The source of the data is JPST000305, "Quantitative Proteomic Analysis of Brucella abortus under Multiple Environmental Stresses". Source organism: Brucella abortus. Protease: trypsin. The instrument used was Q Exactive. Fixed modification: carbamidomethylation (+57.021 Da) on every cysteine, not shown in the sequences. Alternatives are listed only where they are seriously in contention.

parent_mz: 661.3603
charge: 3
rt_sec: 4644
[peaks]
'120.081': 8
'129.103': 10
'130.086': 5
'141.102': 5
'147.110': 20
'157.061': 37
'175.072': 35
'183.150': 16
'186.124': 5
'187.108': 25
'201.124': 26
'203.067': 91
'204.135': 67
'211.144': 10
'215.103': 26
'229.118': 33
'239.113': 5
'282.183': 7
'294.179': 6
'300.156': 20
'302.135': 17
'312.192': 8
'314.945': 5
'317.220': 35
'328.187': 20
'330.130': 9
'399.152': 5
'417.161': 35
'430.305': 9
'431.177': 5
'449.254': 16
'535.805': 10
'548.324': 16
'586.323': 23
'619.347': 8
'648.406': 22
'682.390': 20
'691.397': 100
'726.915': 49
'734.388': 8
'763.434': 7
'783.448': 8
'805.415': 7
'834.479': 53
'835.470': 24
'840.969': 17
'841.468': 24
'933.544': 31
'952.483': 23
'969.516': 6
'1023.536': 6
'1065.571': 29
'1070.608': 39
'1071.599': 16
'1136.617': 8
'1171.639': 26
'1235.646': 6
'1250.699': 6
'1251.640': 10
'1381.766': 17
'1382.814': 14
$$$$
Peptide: SDVDLAPLTHVADAFLLGK - secure, 99%
Chemical formula: C90H144N22O28
Monoisotopic mass: 1981.0520 Da
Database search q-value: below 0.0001
Organism: Brucella abortus
Precursor neutral mass: 1981.059 Da
Stretches of unproven order: S1-D2, P7-L8, A14-F15
Assigned peaks: Imm-F 120.081, y1-H2O 129.103, y1-NH3 130.086, y1 147.110, a2 175.072, PL-CO internal 183.150, y2-H2O 186.124, y2-NH3 187.108, DL-CO internal 201.124, b2 203.067, y2 204.135, PL internal 211.144, DV internal 215.103, DL internal 229.118, TH internal 239.113, LAP internal 282.183, PLT-H2O internal 294.179, DLA internal 300.156, b3 302.135, PLT internal 312.192, y3 317.220, VDL internal 328.187, DVD internal 330.130, b4-H2O 399.152, b4 417.161, y4 430.305, PLTH internal 449.254, y10^2+ 535.805, PLTHV internal 548.324, y11^2+ 586.323, y6 648.406, y13-H2O^2+ 682.390, y13^2+ 691.397, y14^2+ 726.915, y7 763.434, y15^2+ 783.448, y8 834.479, y16^2+ 840.969, y16^2+ isotope 841.468, y9 933.544, y10 1070.608, y11 1171.639, y13 1381.766